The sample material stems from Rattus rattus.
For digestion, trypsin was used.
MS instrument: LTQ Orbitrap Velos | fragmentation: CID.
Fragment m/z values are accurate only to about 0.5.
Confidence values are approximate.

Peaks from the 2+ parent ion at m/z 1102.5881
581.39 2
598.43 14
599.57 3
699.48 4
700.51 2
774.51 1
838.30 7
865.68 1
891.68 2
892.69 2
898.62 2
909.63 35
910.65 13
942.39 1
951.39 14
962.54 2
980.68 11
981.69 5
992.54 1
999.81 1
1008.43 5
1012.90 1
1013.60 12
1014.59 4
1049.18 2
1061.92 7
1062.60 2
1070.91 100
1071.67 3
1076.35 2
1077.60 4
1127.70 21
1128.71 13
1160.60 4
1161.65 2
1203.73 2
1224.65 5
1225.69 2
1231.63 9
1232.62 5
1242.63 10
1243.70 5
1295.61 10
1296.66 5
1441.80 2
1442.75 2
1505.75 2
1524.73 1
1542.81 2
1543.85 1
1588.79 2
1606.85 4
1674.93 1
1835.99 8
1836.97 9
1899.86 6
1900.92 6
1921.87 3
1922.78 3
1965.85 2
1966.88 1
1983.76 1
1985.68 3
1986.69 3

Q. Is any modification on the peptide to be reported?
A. Affirmative: acetylation on the N-terminus, oxidation on M1 and an iTRAQ 8-plex tag on K5.

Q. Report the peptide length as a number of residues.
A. Residues: 16.

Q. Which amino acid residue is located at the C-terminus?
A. R = arginine.

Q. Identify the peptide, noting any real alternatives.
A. (+42.01)-M(+15.99)NPEK(+304.21)DFAPLTPNIVR (prob. 0.99)

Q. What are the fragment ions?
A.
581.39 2 ?
598.43 14 y5
599.57 3 y5 M+1
699.48 4 y6
700.51 2 y6 M+1
774.51 1 ?
838.30 7 y12²⁺
865.68 1 ?
891.68 2 ?
892.69 2 ?
898.62 2 ?
909.63 35 y8
910.65 13 y8 M+1
942.39 1 ?
951.39 14 y14²⁺
962.54 2 b5
980.68 11 y9
981.69 5 y9 M+1
992.54 1 ?
999.81 1 ?
1008.43 5 ?
1012.90 1 ?
1013.60 12 ?
1014.59 4 ?
1049.18 2 ?
1061.92 7 ?
1062.60 2 ?
1070.91 100 ?
1071.67 3 ?
1076.35 2 ?
1077.60 4 b6
1127.70 21 y10
1128.71 13 y10 M+1
1160.60 4 ?
1161.65 2 ?
1203.73 2 ?
1224.65 5 b7
1225.69 2 ?
1231.63 9 ?
1232.62 5 ?
1242.63 10 y11
1243.70 5 y11 M+1
1295.61 10 b8
1296.66 5 b8 M+1
1441.80 2 ?
1442.75 2 ?
1505.75 2 b10
1524.73 1 ?
1542.81 2 ?
1543.85 1 ?
1588.79 2 ?
1606.85 4 b11
1674.93 1 ?
1835.99 8 ?
1836.97 9 ?
1899.86 6 ?
1900.92 6 ?
1921.87 3 ?
1922.78 3 ?
1965.85 2 ?
1966.88 1 ?
1983.76 1 ?
1985.68 3 ?
1986.69 3 ?